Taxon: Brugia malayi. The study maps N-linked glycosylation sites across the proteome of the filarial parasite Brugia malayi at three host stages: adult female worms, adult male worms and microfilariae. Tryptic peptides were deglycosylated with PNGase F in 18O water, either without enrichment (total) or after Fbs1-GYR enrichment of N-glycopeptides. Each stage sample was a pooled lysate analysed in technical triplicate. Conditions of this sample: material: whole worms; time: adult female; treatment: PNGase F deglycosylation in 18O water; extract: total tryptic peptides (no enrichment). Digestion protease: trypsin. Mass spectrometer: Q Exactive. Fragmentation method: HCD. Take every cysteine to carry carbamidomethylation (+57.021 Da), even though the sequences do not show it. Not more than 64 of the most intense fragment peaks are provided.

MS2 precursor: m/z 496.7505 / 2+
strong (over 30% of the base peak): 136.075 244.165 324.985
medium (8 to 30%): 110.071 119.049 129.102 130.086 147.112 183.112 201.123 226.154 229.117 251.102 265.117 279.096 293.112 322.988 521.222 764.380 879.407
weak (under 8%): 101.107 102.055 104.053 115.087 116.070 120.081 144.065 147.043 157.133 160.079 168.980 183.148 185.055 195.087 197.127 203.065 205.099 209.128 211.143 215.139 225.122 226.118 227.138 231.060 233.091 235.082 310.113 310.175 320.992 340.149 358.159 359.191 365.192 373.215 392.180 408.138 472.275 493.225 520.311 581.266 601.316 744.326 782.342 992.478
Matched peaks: 147.112 y1, 244.165 y2, 359.191 y3, 472.275 y4, 601.316 y5, 764.380 y6, 879.407 y7, 229.117 b2, 392.180 b3, 521.222 b4, 129.102 y1-H2O, 130.086 y1-NH3, 226.154 y2-H2O, 227.138 y2-NH3, 201.123 a2, 493.225 a4, 251.102 int DY-CO, 265.117 int YE-CO, 279.096 int DY, 293.112 int YE, 340.149 int ELD-H2O, 358.159 int ELD, 408.138 int DYE, 101.107 immonium K, 102.055 immonium E, 136.075 immonium Y
Candidate: IDYELDPK
Estimated probability: 0.99
Alternatives: none
Mods: none
Explained intensity: 72%
Backbone bonds with an ion: 7 of 7
Observed mass: 991.486 Da